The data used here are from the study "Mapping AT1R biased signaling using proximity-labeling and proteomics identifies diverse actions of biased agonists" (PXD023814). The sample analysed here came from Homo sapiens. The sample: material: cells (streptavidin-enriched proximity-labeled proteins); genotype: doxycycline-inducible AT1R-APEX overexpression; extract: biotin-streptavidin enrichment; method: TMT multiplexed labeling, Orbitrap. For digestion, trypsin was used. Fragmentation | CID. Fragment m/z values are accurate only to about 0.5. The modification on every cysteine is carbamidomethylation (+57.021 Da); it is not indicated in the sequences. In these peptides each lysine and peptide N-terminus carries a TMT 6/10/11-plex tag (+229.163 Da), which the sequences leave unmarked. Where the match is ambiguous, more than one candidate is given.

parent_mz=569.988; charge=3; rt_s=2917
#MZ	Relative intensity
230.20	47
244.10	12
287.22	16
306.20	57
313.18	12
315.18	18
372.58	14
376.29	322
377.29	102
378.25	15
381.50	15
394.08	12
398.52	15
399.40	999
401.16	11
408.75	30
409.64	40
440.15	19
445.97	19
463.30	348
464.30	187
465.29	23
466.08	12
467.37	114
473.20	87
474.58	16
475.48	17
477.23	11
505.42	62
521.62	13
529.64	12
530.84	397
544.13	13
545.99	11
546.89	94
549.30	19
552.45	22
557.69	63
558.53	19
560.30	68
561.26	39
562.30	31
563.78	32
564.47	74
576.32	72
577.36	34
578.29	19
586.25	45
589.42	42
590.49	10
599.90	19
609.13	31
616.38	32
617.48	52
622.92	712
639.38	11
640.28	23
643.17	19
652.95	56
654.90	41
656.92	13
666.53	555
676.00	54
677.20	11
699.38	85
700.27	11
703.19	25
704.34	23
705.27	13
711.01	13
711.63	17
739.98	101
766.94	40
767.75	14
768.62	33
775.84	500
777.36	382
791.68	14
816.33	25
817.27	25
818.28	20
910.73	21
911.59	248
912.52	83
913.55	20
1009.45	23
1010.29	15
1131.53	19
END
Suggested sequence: GIWIPDGENVK plus a sodium ion in place of a proton (+21.982 Da), site not determined, 90%
Organism: Homo sapiens
Measured neutral mass: 1706.942 Da
Marked peaks: y1 = 376.29; y1 M+1 = 377.29; y5^2 = 399.40; y7^2 = 505.42; b8^2 = 560.30; b3 = 586.25; y3 = 589.42; y3 M+1 = 590.49; b9^2 = 617.48; y9^2 = 654.90; b10^2 = 666.53; b4 = 699.38; b4 M+1 = 700.27; b6 = 911.59; y7 = 1009.45; y7 M+1 = 1010.29